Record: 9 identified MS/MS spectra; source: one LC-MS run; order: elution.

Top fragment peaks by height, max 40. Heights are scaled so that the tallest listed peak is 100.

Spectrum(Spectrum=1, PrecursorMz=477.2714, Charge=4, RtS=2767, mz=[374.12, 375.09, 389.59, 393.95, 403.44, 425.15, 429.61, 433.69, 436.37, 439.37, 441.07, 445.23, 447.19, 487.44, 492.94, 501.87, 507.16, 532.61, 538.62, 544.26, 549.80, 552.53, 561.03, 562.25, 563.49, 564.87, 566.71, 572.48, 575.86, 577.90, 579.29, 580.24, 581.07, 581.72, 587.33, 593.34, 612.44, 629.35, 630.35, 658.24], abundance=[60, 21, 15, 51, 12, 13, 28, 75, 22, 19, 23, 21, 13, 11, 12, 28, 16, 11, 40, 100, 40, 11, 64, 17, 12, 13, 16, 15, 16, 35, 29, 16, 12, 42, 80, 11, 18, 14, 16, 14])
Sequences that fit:
1. AHRVKADVQDKRLQLE [99%]
Mass error: +1.1 ppm | Bonds covered: 4 of 15 | Protein's organism: Schizosaccharomyces pombe
Peak labels: y6++ at 393.95, b8++ at 439.37, b10++ at 561.03, y9++ at 564.87, b15+++ at 587.33, y5+ or y11++ at 658.24

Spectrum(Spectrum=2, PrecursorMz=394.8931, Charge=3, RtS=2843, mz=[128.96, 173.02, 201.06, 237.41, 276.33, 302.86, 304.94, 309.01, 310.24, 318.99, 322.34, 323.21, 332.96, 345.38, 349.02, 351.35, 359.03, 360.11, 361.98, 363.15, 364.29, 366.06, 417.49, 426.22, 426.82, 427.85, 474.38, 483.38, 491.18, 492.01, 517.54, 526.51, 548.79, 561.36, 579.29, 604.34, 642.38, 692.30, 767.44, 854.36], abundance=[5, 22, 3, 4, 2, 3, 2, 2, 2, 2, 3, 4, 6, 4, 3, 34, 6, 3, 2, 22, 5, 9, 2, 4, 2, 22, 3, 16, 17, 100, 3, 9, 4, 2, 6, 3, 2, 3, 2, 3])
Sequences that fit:
1. SLKSYIKGRM [99%]
Mass error: -1.3 ppm | Bonds covered: 7 of 9 | Protein's organism: Schizosaccharomyces pombe
Peak labels: a2+ at 173.02, b2+ at 201.06, y5++ at 302.86, y3+ at 363.15, y3+ isotope at 364.29, y9+++ at 366.06, y7++ at 427.85, y4+ at 491.18, y8++ at 492.01, b5+ at 579.29, y5+ at 604.34, b6+ at 692.30, y6+ at 767.44, y7+ at 854.36

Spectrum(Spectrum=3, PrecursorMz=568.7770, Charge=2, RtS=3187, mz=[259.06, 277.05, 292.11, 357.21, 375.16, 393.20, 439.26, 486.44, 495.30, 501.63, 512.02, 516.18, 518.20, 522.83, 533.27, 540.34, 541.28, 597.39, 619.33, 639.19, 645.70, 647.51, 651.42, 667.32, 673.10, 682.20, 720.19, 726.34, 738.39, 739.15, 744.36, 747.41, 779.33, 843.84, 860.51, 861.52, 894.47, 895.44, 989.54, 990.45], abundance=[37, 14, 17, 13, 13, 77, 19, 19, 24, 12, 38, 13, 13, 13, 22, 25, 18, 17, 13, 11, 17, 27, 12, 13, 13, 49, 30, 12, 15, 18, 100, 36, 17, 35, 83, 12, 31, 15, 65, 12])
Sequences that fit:
1. KYTPEQIEE [99%]
Mass error: -0.2 ppm | Bonds covered: 6 of 8 | Protein's organism: Schizosaccharomyces pombe
Peak labels: y2+ at 277.05, b2+ at 292.11, b3-H2O+ at 375.16, b3+ at 393.20, b8++ at 495.30, y4+ at 518.20, b5+ at 619.33, y6-H2O+ at 726.34, y6+ at 744.36, b6+ at 747.41, b7+ at 860.51, b7+ isotope at 861.52, b8+ at 989.54

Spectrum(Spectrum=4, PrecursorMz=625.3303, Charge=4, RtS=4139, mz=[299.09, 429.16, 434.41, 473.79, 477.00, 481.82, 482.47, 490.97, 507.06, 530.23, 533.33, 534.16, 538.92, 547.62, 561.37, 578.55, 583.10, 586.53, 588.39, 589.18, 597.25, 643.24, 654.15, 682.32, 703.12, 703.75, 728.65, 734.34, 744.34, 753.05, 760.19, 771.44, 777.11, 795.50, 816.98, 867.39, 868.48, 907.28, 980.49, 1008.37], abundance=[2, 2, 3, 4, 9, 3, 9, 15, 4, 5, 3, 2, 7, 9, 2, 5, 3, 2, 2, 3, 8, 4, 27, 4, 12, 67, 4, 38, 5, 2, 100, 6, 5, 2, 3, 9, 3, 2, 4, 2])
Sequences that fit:
1. GLQPKDNNLLVNAPHPQKDIASE [90%]
Mass error: -0.2 ppm | Bonds covered: 5 of 22 | Protein's organism: Schizosaccharomyces pombe
Peak labels: b3+ at 299.09, b8++ at 434.41, b9++ at 490.97, b10++ at 547.62, y10++ at 561.37, y11++ or b11++ at 597.25, b12++ or y12++ at 654.15, y13++ at 703.75, y20+++ at 734.34, y14++ at 760.19, b8+ at 867.39, b8+ isotope at 868.48, b9+ at 980.49

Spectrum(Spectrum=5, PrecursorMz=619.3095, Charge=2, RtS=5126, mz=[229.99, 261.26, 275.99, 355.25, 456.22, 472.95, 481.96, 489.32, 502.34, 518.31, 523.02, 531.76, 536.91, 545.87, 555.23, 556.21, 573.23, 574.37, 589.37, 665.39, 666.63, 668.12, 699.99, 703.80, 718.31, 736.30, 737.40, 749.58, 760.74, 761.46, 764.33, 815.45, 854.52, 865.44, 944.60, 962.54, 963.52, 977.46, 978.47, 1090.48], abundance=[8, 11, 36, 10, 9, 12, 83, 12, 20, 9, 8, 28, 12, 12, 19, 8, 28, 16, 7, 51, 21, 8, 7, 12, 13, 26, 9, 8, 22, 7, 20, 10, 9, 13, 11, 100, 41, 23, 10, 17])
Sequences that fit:
1. C[+57.0215]DPTVYKILE [99%]
Mass error: -1.3 ppm | Bonds covered: 7 of 9 | Protein's organism: Schizosaccharomyces pombe
Peak labels: y2+ at 261.26, b2+ at 275.99, b4-H2O+ at 456.22, y8-H2O++ at 472.95, y8++ at 481.96, b8++ at 489.32, y4+ at 502.34, b9++ at 545.87, b5-H2O+ at 555.23, b5-H2O+ isotope at 556.21, b5+ at 573.23, y5+ at 665.39, b6-H2O+ at 718.31, b6+ at 736.30, b6+ isotope at 737.40, y6+ at 764.33, y7+ at 865.44, y8-H2O+ at 944.60, y8+ at 962.54, y8+ isotope at 963.52, b8+ at 977.46, b8+ isotope at 978.47, b9+ at 1090.48

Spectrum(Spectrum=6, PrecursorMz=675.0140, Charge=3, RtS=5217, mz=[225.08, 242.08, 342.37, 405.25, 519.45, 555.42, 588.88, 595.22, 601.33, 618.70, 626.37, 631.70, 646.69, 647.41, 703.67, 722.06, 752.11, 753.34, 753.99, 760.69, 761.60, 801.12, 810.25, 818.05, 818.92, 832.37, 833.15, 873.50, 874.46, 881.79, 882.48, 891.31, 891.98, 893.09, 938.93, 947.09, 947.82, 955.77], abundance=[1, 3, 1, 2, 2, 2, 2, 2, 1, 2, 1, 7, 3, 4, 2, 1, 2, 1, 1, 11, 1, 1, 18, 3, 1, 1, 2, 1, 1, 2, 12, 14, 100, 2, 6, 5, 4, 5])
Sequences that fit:
1. IQYVNLSTDDVKKLEEE [99%]
Mass error: +2.2 ppm | Bonds covered: 8 of 16 | Protein's organism: Schizosaccharomyces pombe
Peak labels: b2+ at 242.08, y11++ at 646.69, y5+ at 647.41, y12++ at 703.67, y13++ at 760.69, y14++ at 810.25, y15-H2O++ at 882.48, y15++ at 891.31, b16++ at 938.93, y16++ at 955.77

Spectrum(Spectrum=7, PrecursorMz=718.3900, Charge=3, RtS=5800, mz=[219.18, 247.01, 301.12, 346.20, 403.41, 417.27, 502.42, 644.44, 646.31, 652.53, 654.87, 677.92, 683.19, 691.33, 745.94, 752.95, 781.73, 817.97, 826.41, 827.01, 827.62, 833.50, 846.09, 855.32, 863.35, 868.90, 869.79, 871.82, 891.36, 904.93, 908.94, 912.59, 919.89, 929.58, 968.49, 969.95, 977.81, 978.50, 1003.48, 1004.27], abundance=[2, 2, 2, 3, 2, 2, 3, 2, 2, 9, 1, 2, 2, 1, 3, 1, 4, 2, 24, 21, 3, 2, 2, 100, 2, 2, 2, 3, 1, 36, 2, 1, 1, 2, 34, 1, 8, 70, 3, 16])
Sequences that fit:
1. VVFVGPSLAHLSLQC[+57.0215]RGIAE [90%]
Mass error: +0.9 ppm | Bonds covered: 6 of 19 | Protein's organism: Schizosaccharomyces pombe
Peak labels: b3+ at 346.20, b5+ at 502.42, y15++ at 826.41, y16++ at 855.32, y17++ at 904.93, y8-NH3+ at 929.58, b18++ at 968.49, y18++ at 978.50, b19++ at 1003.48

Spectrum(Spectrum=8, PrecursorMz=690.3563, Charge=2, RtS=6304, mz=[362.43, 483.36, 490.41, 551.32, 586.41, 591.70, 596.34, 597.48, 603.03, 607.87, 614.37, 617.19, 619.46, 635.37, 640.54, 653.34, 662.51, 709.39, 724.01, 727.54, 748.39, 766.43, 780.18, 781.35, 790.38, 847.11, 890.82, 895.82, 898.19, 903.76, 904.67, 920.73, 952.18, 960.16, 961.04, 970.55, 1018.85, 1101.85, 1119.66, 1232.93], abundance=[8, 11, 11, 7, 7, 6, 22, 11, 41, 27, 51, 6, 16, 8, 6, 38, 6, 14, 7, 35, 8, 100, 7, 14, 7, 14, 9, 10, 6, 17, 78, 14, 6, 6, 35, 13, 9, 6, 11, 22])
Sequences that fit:
1. AISADGVIYQTLE [99%]
Mass error: +0.0 ppm | Bonds covered: 6 of 12 | Protein's organism: Schizosaccharomyces pombe
Peak labels: y3+ at 362.43, y4+ at 490.41, a7+ at 586.41, b7-H2O+ at 596.34, b7-H2O+ isotope at 597.48, b7+ at 614.37, y5-H2O+ at 635.37, y5+ at 653.34, b8-H2O+ at 709.39, b8+ at 727.54, y6-H2O+ at 748.39, y6+ at 766.43, b9+ at 890.82, b10+ at 1018.85, b11-H2O+ at 1101.85, b11+ at 1119.66, b12+ at 1232.93

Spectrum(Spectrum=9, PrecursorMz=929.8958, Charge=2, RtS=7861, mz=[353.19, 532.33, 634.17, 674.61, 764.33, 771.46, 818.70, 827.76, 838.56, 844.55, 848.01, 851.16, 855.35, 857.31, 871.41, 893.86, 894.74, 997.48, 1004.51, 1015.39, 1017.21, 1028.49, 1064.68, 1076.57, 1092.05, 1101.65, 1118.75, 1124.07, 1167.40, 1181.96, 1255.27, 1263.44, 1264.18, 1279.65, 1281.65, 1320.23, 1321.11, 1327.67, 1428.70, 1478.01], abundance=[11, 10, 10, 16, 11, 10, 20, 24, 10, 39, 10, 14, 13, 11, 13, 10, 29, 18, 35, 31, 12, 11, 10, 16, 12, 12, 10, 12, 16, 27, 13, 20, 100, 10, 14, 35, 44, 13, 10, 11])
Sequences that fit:
1. [+42.0106]-SSTLTC[+57.0215]YC[+57.0215]PGDGSLLGE [90%]
Mass error: +0.5 ppm | Bonds covered: 4 of 16 | Protein's organism: Schizosaccharomyces pombe
Peak labels: b5+ at 532.33, y9+ at 844.55, b7+ at 855.35, b8-H2O+ at 997.48, y10+ at 1004.51, b8+ at 1015.39, y11+ at 1167.40, y12+ at 1327.67, y13+ or b13+ at 1428.70

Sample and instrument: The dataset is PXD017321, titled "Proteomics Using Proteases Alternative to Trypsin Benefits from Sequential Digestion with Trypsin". Sampled organism(s): Schizosaccharomyces pombe OY26. Cells lysed in RIPA with protease inhibitors, short in-gel run on 4-12% Bis-Tris gel, reduction/alkylation, in-gel digestion (AspN or GluC, 16 h), C18 StageTip desalting; nanoLC C18 110 min gradient, Orbitrap Elite, top-20 CID in ion trap. Recorded for this sample: strain: oy26; material: whole cell lysate; extract: in-gel digest with GluC. Peptides were produced with Glu-C as the protease. The spectra come from LTQ Orbitrap Elite, and fragmentation was by CID. Fragment tolerance: 0.5 m/z.